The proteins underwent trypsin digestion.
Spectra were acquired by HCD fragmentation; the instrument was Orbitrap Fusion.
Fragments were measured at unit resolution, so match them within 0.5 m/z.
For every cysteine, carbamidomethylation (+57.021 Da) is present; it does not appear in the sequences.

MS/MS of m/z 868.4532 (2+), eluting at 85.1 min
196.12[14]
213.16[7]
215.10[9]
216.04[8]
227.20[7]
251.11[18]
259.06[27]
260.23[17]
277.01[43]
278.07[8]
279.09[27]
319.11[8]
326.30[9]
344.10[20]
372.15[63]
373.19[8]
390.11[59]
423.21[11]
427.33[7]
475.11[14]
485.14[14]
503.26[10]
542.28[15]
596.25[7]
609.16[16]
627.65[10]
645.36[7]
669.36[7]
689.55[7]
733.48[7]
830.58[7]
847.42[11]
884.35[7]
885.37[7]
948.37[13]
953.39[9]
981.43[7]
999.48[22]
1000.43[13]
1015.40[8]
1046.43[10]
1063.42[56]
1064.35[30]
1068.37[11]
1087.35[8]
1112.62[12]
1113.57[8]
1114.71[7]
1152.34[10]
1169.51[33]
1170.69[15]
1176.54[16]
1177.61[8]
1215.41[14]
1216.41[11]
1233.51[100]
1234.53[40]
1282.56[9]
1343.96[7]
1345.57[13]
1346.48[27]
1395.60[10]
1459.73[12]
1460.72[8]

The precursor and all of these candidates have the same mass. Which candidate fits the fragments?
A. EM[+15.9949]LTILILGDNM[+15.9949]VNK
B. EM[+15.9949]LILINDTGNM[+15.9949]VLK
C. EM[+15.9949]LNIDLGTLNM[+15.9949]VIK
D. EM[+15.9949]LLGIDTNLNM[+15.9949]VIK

D: EM[+15.9949]LLGIDTNLNM[+15.9949]VIK. Count the b and y ions that match: 6 for A, 7 for B, 7 for C and 13 for D.

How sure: 99%
What each peak is:
- 1233.51: y_11
- 372.15: b_3-H2O
- 390.11: b_3
- 1063.42: y_9
- 277.01: b_2
- 1234.53: y_11 M+1
- 1064.35: y_9 M+1
- 259.06: b_2-H2O
- 1176.54: y_10
- 542.28: b_5-H2O
- 475.11: a_4 or y_8 2+
- 485.14: b_4-H2O
- 948.37: y_8
- 1459.73: y_13
- 847.42: y_7
- 1046.43: y_9-NH3
- 503.26: b_4
- 373.19: b_3-H2O M+1
- 1177.61: y_10 M+1
- 1460.72: y_13 M+1
- 733.48: y_6
- 645.36: a_6